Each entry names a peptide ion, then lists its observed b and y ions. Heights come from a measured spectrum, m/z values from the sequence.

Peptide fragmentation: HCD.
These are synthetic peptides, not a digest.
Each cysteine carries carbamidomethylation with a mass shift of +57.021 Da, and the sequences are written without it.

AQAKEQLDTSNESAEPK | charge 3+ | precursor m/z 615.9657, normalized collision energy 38
1190.554 ... 4 y11; 1077.469 ... 13 y10; 962.443 ... 15 y9;
884.447 ... 7 b8; 861.395 ... 22 y8; 788.378 ... 4 y14^2;
774.363 ... 20 y7; 660.320 ... 18 y6; 656.336 ... 18 b6;
531.277 ... 25 y5; 528.278 ... 6 b5; 493.251 ... 3 b9^2;
444.245 ... 11 y4; 373.208 ... 5 y3; 328.672 ... 3 b6^2;
271.140 ... 9 b3; 244.166 ... 100 y2; 200.103 ... 43 b2;
187.108 ... 4 y3^2; 147.113 ... 20 y1

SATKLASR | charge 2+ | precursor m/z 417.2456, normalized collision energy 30
746.452 ... 2 y7; 675.415 ... 42 y6; 659.372 ... 2 b7;
574.367 ... 40 y5; 572.340 ... 1 b6; 501.303 ... 6 b5;
446.272 ... 100 y4; 373.730 ... 19 y7^2; 338.211 ... 43 y6^2;
333.188 ... 43 y3; 287.687 ... 14 y5^2; 262.151 ... 7 y2;
260.124 ... 7 b3; 251.155 ... 1 b5^2; 175.119 ... 24 y1;
159.076 ... 24 b2

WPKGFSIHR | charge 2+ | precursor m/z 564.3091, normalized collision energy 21
953.499 ... 7 b8; 941.532 ... 6 y8; 844.479 ... 9 y7;
716.384 ... 17 y6; 471.269 ... 36 y8^2; 422.743 ... 100 y7^2;
412.234 ... 7 b3; 358.696 ... 2 y6^2; 284.139 ... 4 b2;
175.119 ... 5 y1

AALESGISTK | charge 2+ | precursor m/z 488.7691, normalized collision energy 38
905.494 ... 5 y9; 834.457 ... 29 y8; 721.373 ... 73 y7;
592.330 ... 100 y6; 529.262 ... 1 b6; 505.298 ... 23 y5;
448.277 ... 9 y4; 417.732 ... 1 y8^2; 385.208 ... 1 b4;
335.193 ... 75 y3; 256.166 ... 13 b3; 248.160 ... 26 y2;
147.113 ... 17 y1; 143.081 ... 44 b2

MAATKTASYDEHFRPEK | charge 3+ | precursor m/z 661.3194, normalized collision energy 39
1479.686 ... 30 y12; 1378.639 ... 20 y11; 1307.601 ... 30 y10;
1220.569 ... 24 y9; 1057.506 ... 49 y8; 1040.472 ... 13 b10;
942.479 ... 57 y7; 925.445 ... 13 b9; 813.437 ... 69 y6;
804.394 ... 12 y13^2; 740.347 ... 33 y12^2; 689.823 ... 20 y11^2;
676.378 ... 86 y5; 654.304 ... 15 y10^2; 610.788 ... 21 y9^2;
529.309 ... 37 y4; 471.743 ... 18 y7^2; 407.222 ... 18 y6^2;
375.170 ... 15 b4; 373.208 ... 37 y3; 274.122 ... 40 b3;
203.085 ... 100 b2; 147.113 ... 71 y1

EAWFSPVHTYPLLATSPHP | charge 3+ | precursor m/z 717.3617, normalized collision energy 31
1432.758 ... 3 y13; 1428.695 ... 5 b12; 1333.690 ... 11 y12;
1218.558 ... 10 b10; 1196.631 ... 33 y11; 1095.583 ... 30 y10;
1055.495 ... 4 b9; 975.499 ... 25 y17^2; 954.447 ... 3 b8;
932.520 ... 100 y9; 882.459 ... 54 y16^2; 835.467 ... 25 y8;
808.925 ... 60 y15^2; 765.409 ... 38 y14^2; 722.383 ... 78 y7;
716.883 ... 6 y13^2; 667.349 ... 42 y12^2; 621.267 ... 3 b5;
609.299 ... 95 y6; 538.262 ... 47 y5; 534.235 ... 5 b4;
528.251 ... 2 b9^2; 466.764 ... 25 y9^2; 437.214 ... 22 y4;
418.237 ... 4 y8^2; 387.166 ... 34 b3; 361.695 ... 2 y7^2;
350.182 ... 62 y3; 253.130 ... 30 y2; 201.087 ... 31 b2;
116.071 ... 9 y1

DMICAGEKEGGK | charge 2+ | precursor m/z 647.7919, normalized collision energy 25
1148.471 ... 2 b11; 1091.450 ... 1 b10; 1048.509 ... 9 y10;
1034.428 ... 7 b9; 935.425 ... 46 y9; 777.291 ... 3 b7;
775.394 ... 22 y8; 704.357 ... 23 y7; 647.336 ... 100 y6;
591.227 ... 4 b5; 590.278 ... 19 y11^2; 524.758 ... 41 y10^2;
520.189 ... 5 b4; 518.293 ... 7 y5; 468.216 ... 22 y9^2;
390.198 ... 3 y4; 360.159 ... 13 b3; 261.156 ... 10 y3;
247.075 ... 30 b2; 204.134 ... 2 y2; 147.113 ... 2 y1

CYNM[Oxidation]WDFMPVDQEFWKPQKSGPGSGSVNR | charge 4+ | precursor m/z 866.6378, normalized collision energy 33
1398.745 ... 10 y14; 1270.650 ... 100 y13; 1173.597 ... 13 y12;
1150.575 ... 38 y21^2; 1052.514 ... 37 y19^2; 1045.538 ... 17 y11;
995.000 ... 13 y18^2; 917.444 ... 51 y10; 866.450 ... 52 y16^2;
830.411 ... 27 y9; 773.390 ... 32 y8; 699.876 ... 23 y14^2;
676.337 ... 11 y7; 635.829 ... 41 y13^2; 532.284 ... 8 y5;
523.273 ... 11 y11^2; 438.144 ... 95 b3; 324.101 ... 40 b2;
175.119 ... 49 y1; 159.092 ... 47 immonium W

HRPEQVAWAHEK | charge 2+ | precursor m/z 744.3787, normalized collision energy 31
1212.602 ... 23 b10; 1194.590 ... 44 y10; 1075.543 ... 92 b9;
1004.506 ... 35 b8; 747.390 ... 11 b6; 741.368 ... 9 y6;
671.326 ... 100 b11^2; 670.331 ... 12 y5; 606.805 ... 48 b10^2;
538.275 ... 28 b9^2; 520.263 ... 9 b4; 484.251 ... 31 y4;
413.214 ... 43 y3; 409.717 ... 11 b7^2; 294.167 ... 39 b2;
276.155 ... 16 y2; 147.113 ... 10 y1

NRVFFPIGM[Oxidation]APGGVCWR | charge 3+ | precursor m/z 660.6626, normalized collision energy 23
1149.587 ... 20 b10; 1106.487 ... 11 y10; 1078.550 ... 10 b9;
933.469 ... 6 y16^2; 931.515 ... 18 b8; 902.430 ... 13 y8;
874.493 ... 25 b7; 831.393 ... 100 y7; 734.340 ... 11 y6;
680.845 ... 4 b13^2; 677.319 ... 6 y5; 664.357 ... 37 b5;
658.816 ... 21 y12^2; 623.824 ... 4 b11^2; 575.297 ... 31 b10^2;
539.779 ... 40 b9^2; 521.229 ... 7 y3; 517.288 ... 11 b4;
466.261 ... 20 b8^2; 451.719 ... 10 y8^2; 416.200 ... 82 y7^2;
381.208 ... 16 b6^2; 175.119 ... 9 y1

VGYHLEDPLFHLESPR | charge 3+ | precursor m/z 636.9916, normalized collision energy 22
1171.578 ... 5 b10; 1024.510 ... 4 b9; 885.458 ... 6 y7;
814.373 ... 48 b7; 795.407 ... 5 y13^2; 775.886 ... 1 b13^2;
738.389 ... 9 y6; 726.878 ... 15 y12^2; 711.364 ... 8 b12^2;
699.346 ... 2 b6; 670.336 ... 8 y11^2; 654.822 ... 9 b11^2;
605.814 ... 4 y10^2; 601.330 ... 12 y5; 570.303 ... 6 b5;
548.301 ... 100 y9^2; 488.246 ... 8 y4; 457.219 ... 6 b4;
456.217 ... 1 b8^2; 443.233 ... 6 y7^2; 369.698 ... 7 y6^2;
359.204 ... 2 y3

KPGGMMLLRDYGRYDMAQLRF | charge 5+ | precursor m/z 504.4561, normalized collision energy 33
715.363 ... 1 b7; 710.346 ... 2 y11^2; 695.334 ... 2 b18^3;
683.345 ... 7 y16^3; 652.648 ... 15 b17^3; 639.665 ... 18 y15^3;
628.969 ... 17 b16^3; 601.970 ... 11 y14^3; 600.303 ... 21 y9^2;
585.289 ... 100 b15^3; 563.330 ... 40 y4; 550.291 ... 3 b10^2;
492.778 ... 3 b9^2; 492.592 ... 2 b13^3; 471.238 ... 15 b5;
435.271 ... 53 y3; 340.198 ... 7 b4; 322.187 ... 15 y2;
283.176 ... 1 b3; 282.169 ... 2 y4^2; 226.155 ... 6 b2;
218.139 ... 3 y3^2; 166.086 ... 25 y1

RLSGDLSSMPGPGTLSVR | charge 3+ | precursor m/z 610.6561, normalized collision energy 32
1101.572 ... 4 y11; 1101.536 ... 4 b11; 1014.540 ... 2 y10;
947.461 ... 38 b9; 883.500 ... 100 y9; 816.421 ... 51 b8;
786.447 ... 39 y8; 729.425 ... 30 y7; 642.357 ... 8 b6;
632.373 ... 12 y6; 575.351 ... 6 y5; 529.273 ... 27 b5;
507.774 ... 2 y10^2; 474.303 ... 5 y4; 474.234 ... 1 b9^2;
442.253 ... 57 y9^2; 393.727 ... 4 y8^2; 365.216 ... 34 y7^2;
361.219 ... 5 y3; 321.682 ... 2 b6^2; 274.187 ... 1 y2;
270.192 ... 1 b2; 175.119 ... 6 y1